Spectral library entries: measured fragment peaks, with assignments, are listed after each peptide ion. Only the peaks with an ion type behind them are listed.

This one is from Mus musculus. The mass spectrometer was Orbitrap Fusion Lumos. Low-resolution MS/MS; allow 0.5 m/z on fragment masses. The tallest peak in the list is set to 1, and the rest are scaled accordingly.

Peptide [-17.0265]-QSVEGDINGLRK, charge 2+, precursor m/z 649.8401
129.1 [0.257] (y1-H2O); 147.1 [0.182] (y1); 270.2 [0.253] (a3); 280.1 [0.282] (b3-H2O); 298.1 [0.339] (b3)
350.7 [0.234] (y6 2+); 437.0 [0.240] (y8 2+); 473.4 [0.421] (y4); 492.3 [0.197] (y9-H2O 2+); 570.4 [0.353] (y5-NH3)
587.4 [0.711] (y5); 700.4 [0.645] (y6); 701.4 [0.219] (y6 isotope); 815.4 [0.281] (y7); 872.5 [1.000] (y8)
873.5 [0.574] (y8 isotope); 983.5 [0.204] (y9-H2O); 1001.5 [0.359] (y9); 1002.5 [0.280] (y9 isotope)
Confidence: very high

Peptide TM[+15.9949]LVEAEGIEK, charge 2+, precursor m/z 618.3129
129.1 [0.765] (y1-H2O); 147.2 [1.000] (y1); 249.1 [0.730] (b2); 276.2 [0.331] (y2); 362.1 [0.564] (b3)
389.1 [0.294] (y3); 446.2 [0.489] (y4); 575.3 [0.312] (y5); 775.4 [0.341] (y7); 874.4 [0.291] (y8)
Confidence: very high